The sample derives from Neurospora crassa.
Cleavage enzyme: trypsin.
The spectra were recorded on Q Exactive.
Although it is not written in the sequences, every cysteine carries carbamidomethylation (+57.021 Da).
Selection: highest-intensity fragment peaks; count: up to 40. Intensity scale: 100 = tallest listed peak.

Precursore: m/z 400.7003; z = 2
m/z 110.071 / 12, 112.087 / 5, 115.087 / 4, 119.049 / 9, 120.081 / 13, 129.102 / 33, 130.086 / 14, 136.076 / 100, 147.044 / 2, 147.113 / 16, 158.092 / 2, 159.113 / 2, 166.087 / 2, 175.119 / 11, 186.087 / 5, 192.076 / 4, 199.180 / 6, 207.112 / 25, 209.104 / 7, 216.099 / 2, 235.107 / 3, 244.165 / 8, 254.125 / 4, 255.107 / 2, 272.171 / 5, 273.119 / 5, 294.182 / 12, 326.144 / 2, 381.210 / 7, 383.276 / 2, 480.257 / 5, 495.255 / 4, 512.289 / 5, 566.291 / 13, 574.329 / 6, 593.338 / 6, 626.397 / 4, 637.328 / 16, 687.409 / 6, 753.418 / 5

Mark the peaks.
147.113 (y1 +K); 294.182 (y2 +F); 381.210 (y3 +S); 495.255 (y4 +N); 566.291 (y5 +A); 637.328 (y6 +A); 235.107 (b2 +YA); 129.102 (y1-H2O); 130.086 (y1-NH3); 207.112 (a2); 158.092 (int AN-CO); 186.087 (int AN); 255.107 (int ANS-H2O); 273.119 (int ANS); 120.081 (imm(F)); 136.076 (imm(Y))

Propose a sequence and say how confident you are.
{"YAANSFK": 0.99}